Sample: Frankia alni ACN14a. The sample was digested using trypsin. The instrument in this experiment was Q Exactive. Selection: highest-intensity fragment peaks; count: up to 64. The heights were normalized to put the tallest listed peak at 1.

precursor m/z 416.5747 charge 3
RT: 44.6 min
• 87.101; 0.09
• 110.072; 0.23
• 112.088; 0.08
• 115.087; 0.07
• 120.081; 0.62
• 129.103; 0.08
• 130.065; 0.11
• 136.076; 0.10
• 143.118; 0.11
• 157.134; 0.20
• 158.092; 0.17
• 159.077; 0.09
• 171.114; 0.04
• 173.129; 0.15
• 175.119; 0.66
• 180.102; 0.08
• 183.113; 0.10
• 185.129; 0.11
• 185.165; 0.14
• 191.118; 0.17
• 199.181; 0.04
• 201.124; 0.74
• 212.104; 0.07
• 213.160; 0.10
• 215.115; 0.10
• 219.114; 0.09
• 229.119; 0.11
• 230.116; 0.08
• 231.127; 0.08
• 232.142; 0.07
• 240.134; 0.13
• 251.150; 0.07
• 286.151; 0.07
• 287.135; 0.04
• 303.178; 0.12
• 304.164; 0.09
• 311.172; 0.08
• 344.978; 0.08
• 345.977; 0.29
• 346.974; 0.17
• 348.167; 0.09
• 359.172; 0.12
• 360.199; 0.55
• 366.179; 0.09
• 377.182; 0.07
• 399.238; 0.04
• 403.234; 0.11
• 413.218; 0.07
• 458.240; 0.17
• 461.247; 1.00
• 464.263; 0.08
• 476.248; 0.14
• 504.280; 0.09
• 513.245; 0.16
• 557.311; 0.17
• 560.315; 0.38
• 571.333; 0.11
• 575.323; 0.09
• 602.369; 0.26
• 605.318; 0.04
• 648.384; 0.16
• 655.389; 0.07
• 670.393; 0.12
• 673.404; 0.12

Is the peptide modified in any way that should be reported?
No, nothing to report.

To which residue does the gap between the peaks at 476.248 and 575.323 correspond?
The gap comes to 99.075. The residue that fits is valine (V), residue mass 99.068.

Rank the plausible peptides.
FAGTVVLVTGAGR [secure]

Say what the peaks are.
R-17 immonium 112.088
F immonium 120.081
y1-17 158.092
int GT 159.077
int TV-28 173.129
y1 175.119
int TV-18 183.113
int VL-28 185.165
a2 191.118
int TV 201.124
int AGT-18 212.104
int VL 213.160
y2-17 215.115
b2 219.114
int AGT 230.116
y5(2+) 231.127
y2 232.142
y3-17 286.151
int TGAG 287.135
y3 303.178
b4-18 359.172
y4 360.199
b4 377.182
b5-18 458.240
y5 461.247
b5 476.248
b6-18 557.311
y6 560.315
b6 575.323
y7-18 655.389
b7-18 670.393
y7 673.404